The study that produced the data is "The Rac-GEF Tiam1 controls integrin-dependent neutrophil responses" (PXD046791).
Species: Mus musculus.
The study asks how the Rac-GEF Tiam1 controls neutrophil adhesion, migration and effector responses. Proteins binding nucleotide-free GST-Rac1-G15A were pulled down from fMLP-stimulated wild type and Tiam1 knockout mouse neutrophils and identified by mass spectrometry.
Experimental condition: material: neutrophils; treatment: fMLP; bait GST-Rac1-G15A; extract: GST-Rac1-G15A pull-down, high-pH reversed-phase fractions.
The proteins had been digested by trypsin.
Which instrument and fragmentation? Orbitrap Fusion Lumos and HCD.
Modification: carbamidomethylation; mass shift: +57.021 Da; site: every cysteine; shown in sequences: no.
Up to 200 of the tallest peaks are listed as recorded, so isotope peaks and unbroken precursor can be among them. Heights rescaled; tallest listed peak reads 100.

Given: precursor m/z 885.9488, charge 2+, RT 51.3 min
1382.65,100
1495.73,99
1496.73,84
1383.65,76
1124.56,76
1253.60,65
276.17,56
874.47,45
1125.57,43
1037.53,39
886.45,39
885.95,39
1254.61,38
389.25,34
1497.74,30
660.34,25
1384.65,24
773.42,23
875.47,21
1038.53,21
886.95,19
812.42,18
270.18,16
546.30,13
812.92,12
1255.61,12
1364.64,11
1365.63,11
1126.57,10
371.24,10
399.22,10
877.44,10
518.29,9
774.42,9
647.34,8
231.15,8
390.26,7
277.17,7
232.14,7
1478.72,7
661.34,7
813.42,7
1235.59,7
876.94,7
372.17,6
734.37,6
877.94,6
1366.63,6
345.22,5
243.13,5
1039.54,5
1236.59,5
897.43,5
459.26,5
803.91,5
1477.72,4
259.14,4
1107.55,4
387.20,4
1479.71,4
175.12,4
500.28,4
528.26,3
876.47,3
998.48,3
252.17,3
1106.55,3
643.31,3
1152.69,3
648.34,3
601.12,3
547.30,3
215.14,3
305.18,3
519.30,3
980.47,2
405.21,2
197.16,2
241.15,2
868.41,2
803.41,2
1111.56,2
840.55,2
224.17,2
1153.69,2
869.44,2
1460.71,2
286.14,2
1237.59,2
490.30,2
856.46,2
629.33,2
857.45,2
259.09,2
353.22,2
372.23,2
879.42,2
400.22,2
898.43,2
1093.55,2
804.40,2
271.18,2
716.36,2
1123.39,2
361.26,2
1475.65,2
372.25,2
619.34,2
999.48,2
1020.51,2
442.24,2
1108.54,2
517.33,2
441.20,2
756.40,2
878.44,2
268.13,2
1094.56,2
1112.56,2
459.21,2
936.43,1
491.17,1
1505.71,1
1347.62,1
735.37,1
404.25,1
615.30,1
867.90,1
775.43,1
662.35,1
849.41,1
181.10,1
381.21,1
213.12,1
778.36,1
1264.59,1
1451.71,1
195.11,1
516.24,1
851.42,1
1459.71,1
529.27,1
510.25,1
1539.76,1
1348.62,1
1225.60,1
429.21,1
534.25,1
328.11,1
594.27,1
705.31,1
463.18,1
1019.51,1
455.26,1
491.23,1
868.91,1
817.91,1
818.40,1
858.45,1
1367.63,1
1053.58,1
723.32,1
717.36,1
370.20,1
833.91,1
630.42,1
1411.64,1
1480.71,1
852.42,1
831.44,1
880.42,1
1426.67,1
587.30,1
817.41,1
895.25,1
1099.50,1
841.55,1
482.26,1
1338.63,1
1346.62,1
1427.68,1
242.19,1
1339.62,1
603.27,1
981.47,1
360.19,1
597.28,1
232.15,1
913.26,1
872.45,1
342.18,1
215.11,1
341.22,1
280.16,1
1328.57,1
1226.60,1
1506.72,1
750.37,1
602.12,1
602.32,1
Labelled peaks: y1 at 175.12; y2-NH3 at 215.11; int. TL at 215.14; y2 at 232.14; int. KI at 242.19; int. IE at 243.13; int. EE at 259.09; b2-NH3 at 259.14; b2 at 276.17; b2 13C at 277.17; y3 at 345.22; a3 at 361.26; b3-H2O at 371.24; int. IEE at 372.17; b3-NH3 at 372.23; b3-H2O 13C at 372.25; b3 at 389.25; b3 13C at 390.26; int. LNSN at 429.21; y4-NH3 at 442.24; int. IEES at 459.21; y4 at 459.26; a4 at 490.30; b8-NH3^2 at 491.23; b4 at 518.29; b4 13C at 519.30; y5 at 546.30; y5 13C at 547.30; a5 at 619.34; b5-H2O at 629.33; y6-NH3 at 643.31; b5 at 647.34; b5 13C at 648.34; y6 at 660.34; y6 13C at 661.34; y6 13C2 at 662.35; b6-H2O at 716.36; b6-H2O 13C at 717.36; b6 at 734.37; b6 13C at 735.37; y7-NH3 at 756.40; y7 at 773.42; y7 13C at 774.42; y7 13C2 at 775.43; y14-H2O^2 at 803.41; y14-NH3^2 at 803.91; y14-NH3^2 13C at 804.40; y14^2 at 812.42; y14^2 13C at 812.92; y14^2 13C2 at 813.42; y8-H2O at 856.46; y8-NH3 at 857.45; y8-NH3 13C at 858.45; a7 at 869.44; y8 at 874.47; y8 13C at 875.47; y8 13C2 at 876.47; precursor-H2O^2 at 876.94; precursor-NH3^2 at 877.44; precursor-NH3^2 13C at 877.94; precursor-NH3^2 13C2 at 878.44; b7-H2O at 879.42; b7-H2O 13C at 880.42; precursor^2 at 885.95; precursor^2 13C at 886.45; precursor^2 13C2 at 886.95; b7 at 897.43; b7 13C at 898.43; b8-H2O at 980.47; b8-H2O 13C at 981.47; b8 at 998.48; b8 13C at 999.48; y9-H2O at 1019.51; y9-NH3 at 1020.51; y9 at 1037.53; y9 13C at 1038.53; y9 13C2 at 1039.54; b9-H2O at 1093.55; b9-H2O 13C at 1094.56; y10-H2O at 1106.55; y10-NH3 at 1107.55; y10-NH3 13C at 1108.54; b9 at 1111.56; b9 13C at 1112.56; y10 at 1124.56; y10 13C at 1125.57; y10 13C2 at 1126.57; b10 at 1225.60; b10 13C at 1226.60; y11-H2O at 1235.59; y11-H2O 13C at 1236.59; y11-H2O 13C2 at 1237.59; y11 at 1253.60; y11 13C at 1254.61; y11 13C2 at 1255.61; y12-H2O at 1364.64; y12-H2O 13C at 1365.63; y12-H2O 13C2 at 1366.63; y12-H2O 13C3 at 1367.63; y12 at 1382.65; y12 13C at 1383.65; y12 13C2 at 1384.65; b12 at 1426.67; b12 13C at 1427.68; y13-H2O at 1477.72; y13-NH3 at 1478.72; y13-NH3 13C at 1479.71; y13-NH3 13C2 at 1480.71; y13 at 1495.73; y13 13C at 1496.73; y13 13C2 at 1497.74; b13 at 1539.76
Candidates:
  FKIEESYTLNSNLGR: almost certain, 99%
Modifications: none | Precursor error: -6.6 ppm | Explained intensity: 89% | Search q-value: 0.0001 | Order taken from the database: none